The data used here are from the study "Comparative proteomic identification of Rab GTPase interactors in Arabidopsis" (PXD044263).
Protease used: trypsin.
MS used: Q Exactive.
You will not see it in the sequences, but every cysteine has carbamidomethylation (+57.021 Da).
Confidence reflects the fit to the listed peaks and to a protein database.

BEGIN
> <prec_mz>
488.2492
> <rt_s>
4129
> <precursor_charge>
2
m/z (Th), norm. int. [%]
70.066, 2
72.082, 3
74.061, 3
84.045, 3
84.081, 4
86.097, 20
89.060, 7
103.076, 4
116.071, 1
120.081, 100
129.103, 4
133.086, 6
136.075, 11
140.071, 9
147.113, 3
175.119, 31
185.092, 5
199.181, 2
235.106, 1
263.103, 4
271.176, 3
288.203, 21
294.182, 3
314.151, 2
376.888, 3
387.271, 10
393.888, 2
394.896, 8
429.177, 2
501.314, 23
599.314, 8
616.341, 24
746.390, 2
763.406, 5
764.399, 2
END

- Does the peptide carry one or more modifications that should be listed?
  Yes, the following: cyclisation to pyroglutamate on the N-terminus.

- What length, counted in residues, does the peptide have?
  8 residues long.

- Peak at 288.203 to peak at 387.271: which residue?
  A difference of 99.068 is observed; it matches valine (V), residue mass 99.068.

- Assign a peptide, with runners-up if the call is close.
  (pyro)-QTFDNVLR
Assignment confidence: 0.99
Alternatives: none

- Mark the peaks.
  y1 (175.12); y2 (288.20); y3 (387.27); y4 (501.31); y5 (616.34); y6 (763.41); y2-NH3 (271.18); y5-NH3 (599.31); y6-NH3 (746.39); a1 (84.05); a2 (185.09); internal-FD-CO (235.11); internal-FD (263.10); immonium V (72.08); immonium T (74.06); immonium L/I (86.10); immonium F (120.08)